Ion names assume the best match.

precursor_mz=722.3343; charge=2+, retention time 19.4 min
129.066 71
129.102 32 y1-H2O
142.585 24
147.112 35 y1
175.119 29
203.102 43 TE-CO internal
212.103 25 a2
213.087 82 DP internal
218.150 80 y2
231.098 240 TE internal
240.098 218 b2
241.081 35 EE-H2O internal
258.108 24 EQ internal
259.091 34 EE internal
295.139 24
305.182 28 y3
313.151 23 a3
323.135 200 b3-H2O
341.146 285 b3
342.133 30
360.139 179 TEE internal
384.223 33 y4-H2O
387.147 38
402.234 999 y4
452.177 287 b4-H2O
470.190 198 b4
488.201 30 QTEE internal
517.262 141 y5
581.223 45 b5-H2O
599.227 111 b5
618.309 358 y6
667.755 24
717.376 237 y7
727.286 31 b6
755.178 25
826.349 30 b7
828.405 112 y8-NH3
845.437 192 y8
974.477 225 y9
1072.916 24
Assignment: [Gln->pyro-Glu]-QQTEEQVTDPSAK
Confidence: almost certain
Other possibilities: none close
Molecular formula: C59H94N16O26
Monoisotopic mass: 1442.6525 Da
Error: +1.1 ppm
Explained intensity: 94%
Backbone bonds with an ion: 11 of 12
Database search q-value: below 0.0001
Protein: Transcriptional regulator, LysR family (Pden_3972, A1B944)
Location: 301-313
Observed mass: 1442.654 Da
Order not shown by the fragments: Q1-Q2

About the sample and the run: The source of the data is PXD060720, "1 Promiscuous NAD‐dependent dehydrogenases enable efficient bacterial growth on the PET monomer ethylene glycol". This sample is of Paracoccus denitrificans SD1 origin. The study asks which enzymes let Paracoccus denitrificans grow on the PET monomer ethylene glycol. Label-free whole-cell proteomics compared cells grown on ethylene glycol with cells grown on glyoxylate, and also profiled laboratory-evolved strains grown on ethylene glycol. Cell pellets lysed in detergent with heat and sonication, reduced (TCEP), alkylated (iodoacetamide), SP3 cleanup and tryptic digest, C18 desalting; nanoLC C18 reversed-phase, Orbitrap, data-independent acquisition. The sample: material: cells. Proteolysis: trypsin. Setup: Orbitrap Exploris 480, HCD.